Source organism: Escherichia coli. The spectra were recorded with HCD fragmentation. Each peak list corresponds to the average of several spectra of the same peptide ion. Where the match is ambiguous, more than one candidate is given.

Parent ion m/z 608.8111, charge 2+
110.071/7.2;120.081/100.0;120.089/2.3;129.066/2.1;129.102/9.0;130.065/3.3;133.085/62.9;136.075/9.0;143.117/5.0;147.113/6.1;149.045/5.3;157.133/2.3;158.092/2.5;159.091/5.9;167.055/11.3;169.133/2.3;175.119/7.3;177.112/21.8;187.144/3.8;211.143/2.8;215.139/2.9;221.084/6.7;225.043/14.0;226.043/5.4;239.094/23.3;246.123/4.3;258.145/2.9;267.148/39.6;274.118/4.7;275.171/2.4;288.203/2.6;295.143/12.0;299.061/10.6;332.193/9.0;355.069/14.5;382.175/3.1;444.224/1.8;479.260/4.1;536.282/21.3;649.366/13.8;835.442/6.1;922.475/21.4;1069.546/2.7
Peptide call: FFSWLGFGQK
Confidence: 99%
Modifications: none
Formula: C62H81N13O13
Theoretical neutral mass: 1215.6077 Da
Share of listed intensity explained: 54%
Cleavages seen: 9 of 9
Protein: Signal recognition particle receptor FtsY (ftsY, P10121)
Residues whose order the peaks leave open: none
Matched peaks: y(1) (147.113), y(2) (275.171), y(3) (332.193), y(4) (479.260), y(5) (536.282), y(6) (649.366), y(7) (835.442), y(8) (922.475), y(9) (1069.546), b(2) (295.143), b(3) (382.175), y(1)-H2O (129.102), y(2)-NH3 (258.145), a(2) (267.148), int(SW-CO) (246.123), int(SW) (274.118), int(SWLG) (444.224), imm(F) (120.081), imm(W) (159.091)